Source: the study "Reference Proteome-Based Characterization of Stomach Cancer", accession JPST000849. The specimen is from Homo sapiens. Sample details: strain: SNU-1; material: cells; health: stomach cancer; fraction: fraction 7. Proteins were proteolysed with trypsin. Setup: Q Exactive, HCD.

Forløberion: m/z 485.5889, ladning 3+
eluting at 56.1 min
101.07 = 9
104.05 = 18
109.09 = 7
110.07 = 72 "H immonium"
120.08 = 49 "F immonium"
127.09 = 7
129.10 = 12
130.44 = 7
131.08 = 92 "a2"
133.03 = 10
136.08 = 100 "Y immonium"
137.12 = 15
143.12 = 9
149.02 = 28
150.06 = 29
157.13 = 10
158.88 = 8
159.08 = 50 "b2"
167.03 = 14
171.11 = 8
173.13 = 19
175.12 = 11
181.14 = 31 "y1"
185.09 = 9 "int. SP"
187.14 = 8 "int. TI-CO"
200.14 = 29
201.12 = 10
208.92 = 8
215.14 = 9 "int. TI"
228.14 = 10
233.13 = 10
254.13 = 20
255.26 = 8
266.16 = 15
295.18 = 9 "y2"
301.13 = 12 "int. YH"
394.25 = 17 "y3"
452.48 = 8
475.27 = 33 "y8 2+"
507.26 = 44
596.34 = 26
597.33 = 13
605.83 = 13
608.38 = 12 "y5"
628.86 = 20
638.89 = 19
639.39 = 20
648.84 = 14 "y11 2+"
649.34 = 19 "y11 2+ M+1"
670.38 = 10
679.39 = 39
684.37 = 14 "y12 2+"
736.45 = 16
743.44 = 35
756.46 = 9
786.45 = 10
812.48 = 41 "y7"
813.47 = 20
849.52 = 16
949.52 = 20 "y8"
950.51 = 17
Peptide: SASPYHGFTIVNR[Label:13C(6)] (almost certain)
Modifications: a heavy SILAC label on R13
Theoretical neutral mass: 1453.7409 Da
Mass error: +2.7 ppm
Bond coverage: 8 of 12
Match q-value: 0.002
Stretches of unproven order: S3-Y5, G7-F8, T9-I10